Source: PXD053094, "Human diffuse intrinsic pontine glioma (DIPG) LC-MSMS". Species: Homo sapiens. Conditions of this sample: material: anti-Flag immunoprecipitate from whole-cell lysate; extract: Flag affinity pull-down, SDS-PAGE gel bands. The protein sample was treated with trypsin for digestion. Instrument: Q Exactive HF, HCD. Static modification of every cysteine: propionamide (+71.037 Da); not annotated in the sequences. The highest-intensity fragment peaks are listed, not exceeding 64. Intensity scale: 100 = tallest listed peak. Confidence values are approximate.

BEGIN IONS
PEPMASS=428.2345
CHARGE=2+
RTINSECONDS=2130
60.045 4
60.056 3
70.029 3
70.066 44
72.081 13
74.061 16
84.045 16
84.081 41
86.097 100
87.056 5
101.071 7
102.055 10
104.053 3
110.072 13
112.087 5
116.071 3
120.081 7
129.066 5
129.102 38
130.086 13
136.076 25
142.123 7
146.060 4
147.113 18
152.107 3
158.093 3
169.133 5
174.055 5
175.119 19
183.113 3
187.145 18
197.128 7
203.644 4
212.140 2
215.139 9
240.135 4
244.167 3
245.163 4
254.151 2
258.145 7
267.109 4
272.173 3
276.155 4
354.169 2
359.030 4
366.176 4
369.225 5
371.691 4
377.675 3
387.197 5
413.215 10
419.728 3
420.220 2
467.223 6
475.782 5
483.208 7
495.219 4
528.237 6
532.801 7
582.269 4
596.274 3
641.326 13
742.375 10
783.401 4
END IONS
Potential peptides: {"LTLDHEK": "almost certain"}
Modified residues: none
Monoisotopic mass: 854.4498 Da
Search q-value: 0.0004
Source protein: U3 small nucleolar ribonucleoprotein protein MPP10 (MPHOSPH10, O00566)
Residues: 458-464
Precursor neutral mass: 854.454 Da
Order not shown by the fragments: none
Labelled peaks: 86.097 (immonium L/I); 84.081 (immonium K-NH3); 129.102 (y(1)-H2O); 147.113 (y(1)); 187.145 (a(2)); 84.045 (immonium E-H2O); 74.061 (immonium T); 641.326 (y(5)); 110.072 (immonium H); 130.086 (y(1)-NH3); 413.215 (y(3)); 742.375 (y(6)); 102.055 (immonium E); 215.139 (b(2)); 197.128 (b(2)-H2O); 258.145 (y(2)-H2O); 528.237 (y(4)); 467.223 (int. TLDH); 495.219 (int. LDHE); 366.176 (int. LDH); 371.691 (y(6)++); 276.155 (y(2))